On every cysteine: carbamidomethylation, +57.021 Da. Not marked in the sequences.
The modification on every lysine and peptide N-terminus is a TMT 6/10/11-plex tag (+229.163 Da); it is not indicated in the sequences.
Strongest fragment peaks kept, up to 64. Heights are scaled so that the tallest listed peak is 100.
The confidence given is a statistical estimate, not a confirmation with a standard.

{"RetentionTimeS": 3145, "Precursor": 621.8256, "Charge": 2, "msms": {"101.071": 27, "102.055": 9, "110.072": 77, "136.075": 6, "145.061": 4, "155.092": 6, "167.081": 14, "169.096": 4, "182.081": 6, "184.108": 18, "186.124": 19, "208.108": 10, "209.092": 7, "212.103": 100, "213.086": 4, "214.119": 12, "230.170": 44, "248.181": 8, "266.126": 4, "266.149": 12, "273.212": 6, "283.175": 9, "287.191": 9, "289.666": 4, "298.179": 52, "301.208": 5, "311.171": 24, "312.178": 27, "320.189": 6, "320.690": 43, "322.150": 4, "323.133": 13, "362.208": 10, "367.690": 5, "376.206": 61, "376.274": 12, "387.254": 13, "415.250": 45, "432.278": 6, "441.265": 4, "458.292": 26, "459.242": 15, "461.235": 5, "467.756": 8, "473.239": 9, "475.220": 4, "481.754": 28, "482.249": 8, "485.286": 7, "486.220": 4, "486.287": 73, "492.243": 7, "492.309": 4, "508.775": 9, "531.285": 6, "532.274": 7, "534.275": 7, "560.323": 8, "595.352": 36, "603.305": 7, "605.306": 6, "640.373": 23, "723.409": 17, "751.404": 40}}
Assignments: y1 (182.081) | y4 (492.243) | b1 (287.191) | b2 (415.250) | b3 (486.287) | b4^2 (312.178) | b5 (751.404) | b5^2 (376.206) | b7^2 (481.754) | b8^2 (531.285) | y4-NH3 (475.220) | b5-NH3^2 (367.690) | b7-NH3^2 (473.239) | a2 (387.254) | a3 (458.292) | a5 (723.409) | PNV internal (311.171) | imm(Q) (101.071) | imm(H) (110.072) | imm(Y) (136.075) | cleaved tag (230.170)
Matches:
- GQAHQPNVY, probability 98%
Modified residues: only the fixed ones
Formula: C52[13C]4H84N15[15N]O16
Error: +0.9 ppm
Matched intensity: 50%
Bonds covered: 7 of 8
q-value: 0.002
Cleavage: one end was not made by the enzyme

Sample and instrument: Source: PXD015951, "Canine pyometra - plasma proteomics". The sample was obtained from Canis lupus familiaris. Sample details: material: blood plasma. Proteins were subjected to digestion with trypsin. Mass spectrometer: Q Exactive Plus.